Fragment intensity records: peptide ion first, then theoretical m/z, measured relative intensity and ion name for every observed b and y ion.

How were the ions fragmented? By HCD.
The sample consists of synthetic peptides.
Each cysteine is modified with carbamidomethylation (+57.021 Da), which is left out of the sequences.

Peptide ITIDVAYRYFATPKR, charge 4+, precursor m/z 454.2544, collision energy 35
1313.689   2 "b11"
882.483   3 "y7"
800.436   4 "y13(2+)"
743.894   100 "y12(2+)"
719.420   3 "y6"
686.380   42 "y11(2+)"
636.846   35 "y10(2+)"
601.327   10 "y9(2+)"
572.352   4 "y5"
533.960   1 "y13(3+)"
519.796   2 "y8(2+)"
501.314   3 "y4"
496.265   1 "y12(3+)"
466.764   1 "b8(2+)"
457.923   1 "y11(3+)"
443.250   1 "b4"
441.745   1 "y7(2+)"
424.900   1 "y10(3+)"
400.267   8 "y3"
303.214   1 "y2"
251.161   1 "y4(2+)"
215.139   13 "b2"
200.637   2 "y3(2+)"
175.119   17 "y1"

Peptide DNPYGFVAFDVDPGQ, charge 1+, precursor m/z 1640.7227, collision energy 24
1494.654   8 "b14"
1437.632   4 "b13"
1411.653   51 "y13"
1340.579   100 "b12"
1225.552   91 "b11"
1151.537   17 "y11"
1126.484   44 "b10"
1094.515   7 "y10"
1011.457   67 "b9"
947.447   19 "y9"
864.389   60 "b8"
848.378   46 "y8"
793.352   64 "b7"
777.341   30 "y7"
694.283   25 "b6"
630.273   3 "y6"
547.215   4 "b5"
515.246   2 "y5"
490.193   2 "b4"
416.178   10 "y4"
301.151   31 "y3"

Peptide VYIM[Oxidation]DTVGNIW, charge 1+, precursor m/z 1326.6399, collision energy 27
1122.550   100 "b10"
1064.508   5 "y9"
1009.466   48 "b9"
895.423   13 "b8"
838.401   34 "b7"
739.333   45 "b6"
638.285   18 "b5"
588.314   4 "y5"
523.258   20 "b4"
376.223   9 "b3"
263.139   8 "b2"

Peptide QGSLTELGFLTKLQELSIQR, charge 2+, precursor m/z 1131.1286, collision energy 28
1775.006   12 "y15"
1645.964   42 "y14"
1532.880   97 "y13"
1475.858   31 "y12"
1388.778   11 "b13"
1328.790   85 "y11"
1215.706   86 "y10"
1147.599   11 "b11"
1114.658   74 "y9"
1067.099   25 "y19(2+)"
1046.552   27 "b10"
1038.589   51 "y18(2+)"
995.073   37 "y17(2+)"
986.563   100 "y8"
938.531   50 "y16(2+)"
933.468   25 "b9"
888.007   8 "y15(2+)"
873.479   63 "y7"
823.485   36 "y14(2+)"
786.399   27 "b8"
766.943   12 "y13(2+)"
745.420   29 "y6"
729.378   28 "b7"
616.378   36 "y5"
616.294   15 "b6"
503.294   61 "y4"
416.262   10 "y3"
303.178   28 "y2"
273.119   9 "b3"
175.119   35 "y1"

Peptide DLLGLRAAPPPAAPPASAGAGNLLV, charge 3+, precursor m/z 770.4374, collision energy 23
1243.716   100 "b13"
1208.663   4 "y14"
1172.679   19 "b12"
1096.613   4 "b24(2+)"
1066.589   28 "y12"
1041.097   9 "y23(2+)"
1040.071   35 "b23(2+)"
1004.589   8 "b10"
983.529   17 "b22(2+)"
969.536   14 "y11"
926.507   6 "b21(2+)"
907.536   13 "b9"
897.997   3 "b20(2+)"
862.478   10 "b19(2+)"
833.967   3 "b18(2+)"
810.483   76 "b8"
798.449   4 "b17(2+)"
670.888   12 "b14(2+)"
643.377   4 "y7"
622.362   81 "b13(2+)"
586.843   42 "b12(2+)"
551.324   22 "b11(2+)"
502.798   35 "b10(2+)"
454.272   25 "b9(2+)"
405.745   3 "b8(2+)"
342.202   4 "b3"
231.170   39 "y2"
229.118   6 "b2"
118.086   6 "y1"

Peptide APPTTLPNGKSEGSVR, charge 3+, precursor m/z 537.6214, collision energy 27
1244.659   1 "y12"
1143.612   1 "y11"
1030.528   7 "y10"
933.475   1 "y9"
819.432   1 "y8"
770.410   1 "y15(2+)"
721.884   100 "y14(2+)"
673.357   7 "y13(2+)"
634.315   3 "y6"
622.833   5 "y12(2+)"
581.329   1 "b6"
572.309   2 "y11(2+)"
547.283   1 "y5"
515.767   7 "y10(2+)"
468.245   2 "b5"
467.241   1 "y9(2+)"
418.241   1 "y4"
410.220   1 "y8(2+)"
367.198   1 "b4"
317.661   1 "y6(2+)"
266.150   1 "b3"
175.119   1 "y1"
169.097   14 "b2"

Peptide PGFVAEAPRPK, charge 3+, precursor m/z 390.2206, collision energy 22
867.505   2 "y8"
768.436   11 "y7"
697.399   11 "y6"
672.335   3 "b7"
601.298   38 "b6"
568.357   24 "y5"
536.301   37 "y10(2+)"
511.775   1 "b10(2+)"
507.790   13 "y9(2+)"
497.319   100 "y4"
472.255   35 "b5"
463.248   4 "b9(2+)"
434.256   16 "y8(2+)"
401.218   35 "b4"
400.267   5 "y3"
384.722   17 "y7(2+)"
349.203   5 "y6(2+)"
302.150   20 "b3"
284.682   61 "y5(2+)"
249.163   62 "y4(2+)"
244.166   5 "y2"
155.081   20 "b2"
147.113   3 "y1"

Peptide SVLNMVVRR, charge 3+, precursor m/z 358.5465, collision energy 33
774.440   4 "y6"
660.397   8 "y5"
529.357   6 "y4"
493.800   5 "y8(2+)"
444.266   100 "y7(2+)"
430.288   7 "y3"
387.724   28 "y6(2+)"
330.702   9 "y5(2+)"
265.182   2 "y4(2+)"
187.108   10 "b2"
175.119   72 "y1"

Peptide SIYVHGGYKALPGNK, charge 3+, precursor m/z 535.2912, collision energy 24
1004.552   2 "y10"
947.531   1 "y9"
877.420   1 "b8"
758.917   1 "y14(2+)"
729.380   1 "b14(2+)"
727.446   1 "y7"
702.375   100 "y13(2+)"
672.359   1 "b13(2+)"
620.844   16 "y12(2+)"
599.351   3 "y6"
595.322   2 "b11(2+)"
571.309   18 "y11(2+)"
538.780   2 "b10(2+)"
528.314   2 "y5"
502.780   3 "y10(2+)"
463.255   1 "b4"
415.230   8 "y4"
364.227   1 "y7(2+)"
364.187   4 "b3"
318.177   1 "y3"
261.156   1 "y2"
208.119   1 "y4(2+)"
201.123   14 "b2"
147.113   1 "y1"